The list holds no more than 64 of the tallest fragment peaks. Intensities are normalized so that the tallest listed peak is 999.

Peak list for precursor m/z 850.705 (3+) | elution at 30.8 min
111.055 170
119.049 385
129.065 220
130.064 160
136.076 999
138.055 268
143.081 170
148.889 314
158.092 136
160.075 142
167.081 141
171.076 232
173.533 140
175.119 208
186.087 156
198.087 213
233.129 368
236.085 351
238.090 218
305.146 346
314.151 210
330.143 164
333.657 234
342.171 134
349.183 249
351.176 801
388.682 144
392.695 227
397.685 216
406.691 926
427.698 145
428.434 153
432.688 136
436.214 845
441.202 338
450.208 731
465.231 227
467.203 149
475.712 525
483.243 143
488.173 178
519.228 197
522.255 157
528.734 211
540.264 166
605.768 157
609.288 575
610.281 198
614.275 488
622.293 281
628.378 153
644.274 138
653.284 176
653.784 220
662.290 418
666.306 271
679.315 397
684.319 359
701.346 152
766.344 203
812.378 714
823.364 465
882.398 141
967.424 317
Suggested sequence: [iTRAQ4plex]-H[Carbamidomethyl]GSGSGQSSSYSPYGSGSGWSSSR
Certainty: likely
Alternative assignments: none found
Annotation:
m/z 136.076: Imm-Y
m/z 406.691: b7++
m/z 436.214: y4+
m/z 450.208: b8++
m/z 812.378: b7+
m/z 609.288: b5-H2O+
m/z 614.275: y12++
m/z 823.364: y8+
m/z 662.290: b12++
m/z 679.315: y6+
m/z 684.319: b6+
m/z 305.146: b5-H2O++
m/z 441.202: b8-H2O++
m/z 967.424: y10+
m/z 622.293: y5+
m/z 666.306: b6-H2O+
m/z 349.183: y3+
m/z 333.657: b6-H2O++
m/z 465.231: b3-H2O+
m/z 653.784: b12-H2O++ isotope
m/z 397.685: b7-H2O++
m/z 314.151: b5++
m/z 175.119: y1+
m/z 766.344: y7+
m/z 653.284: b12-H2O++
m/z 540.264: b4+
m/z 330.143: int GSGQ
m/z 522.255: b4-H2O+
m/z 186.087: int GQ
m/z 483.243: b3+
m/z 158.092: y1-NH3+

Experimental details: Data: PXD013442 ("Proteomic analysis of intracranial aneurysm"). organism=Homo sapiens. Sample conditions: material: brain vessel tissue; groups in itraq mix: control and three intracranial aneurysm subgroups (pooled). The proteins had been digested by trypsin. The instrument was LTQ Orbitrap, and the fragmentation method was HCD.